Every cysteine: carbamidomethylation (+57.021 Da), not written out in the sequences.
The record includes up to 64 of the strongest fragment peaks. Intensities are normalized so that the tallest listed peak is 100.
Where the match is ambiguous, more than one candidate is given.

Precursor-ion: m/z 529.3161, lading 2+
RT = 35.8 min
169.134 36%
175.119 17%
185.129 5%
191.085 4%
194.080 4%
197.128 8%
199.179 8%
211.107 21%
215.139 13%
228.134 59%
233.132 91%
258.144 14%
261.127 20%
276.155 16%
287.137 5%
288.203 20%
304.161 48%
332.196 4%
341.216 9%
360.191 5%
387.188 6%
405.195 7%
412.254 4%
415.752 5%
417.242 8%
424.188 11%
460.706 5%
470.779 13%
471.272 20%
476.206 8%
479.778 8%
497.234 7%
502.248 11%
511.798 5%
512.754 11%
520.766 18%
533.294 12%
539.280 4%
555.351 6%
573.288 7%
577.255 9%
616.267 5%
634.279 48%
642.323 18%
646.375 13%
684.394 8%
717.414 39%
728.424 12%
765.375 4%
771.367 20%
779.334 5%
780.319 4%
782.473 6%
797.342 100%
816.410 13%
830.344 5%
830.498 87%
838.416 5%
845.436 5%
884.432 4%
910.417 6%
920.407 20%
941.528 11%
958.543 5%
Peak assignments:
276.16,y2 +EK
405.20,y3 +E
533.29,y4 +K
646.38,y5 +L
717.41,y6 +A
830.50,y7 +L
415.75,y7^2
958.54,y8 +Q
479.78,y8^2
228.13,b2 +VQ
341.22,b3 +L
412.25,b4 +A
782.47,b7 +LKE
258.14,y2-H2O
387.19,y3-H2O
941.53,y8-NH3
470.78,y8-H2O^2
471.27,y8-NH3^2
211.11,b2-NH3
Hits:
- VQLALKEEK [99%]
Modifications: none; Molecular formula: C47H84N12O15; Calculated mass: 1056.6179 Da; Bonds covered: 7 of 8; Measured neutral mass: 1056.618 Da
Further peaks fit a co-eluting peptide: M[Oxidation]IYGTGDER, 2+, precursor 529.23. Ions: y1 175.12, b2 261.13, y2 304.16, b3 424.19, y4 476.21, y5 577.26, y6 634.28, y7 797.34

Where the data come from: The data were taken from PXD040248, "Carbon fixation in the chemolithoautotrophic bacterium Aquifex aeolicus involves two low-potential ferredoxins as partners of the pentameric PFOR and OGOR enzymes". Sample: Aquifex aeolicus. The sample was digested using trypsin. Note that the data were acquired on Q Exactive with HCD fragmentation.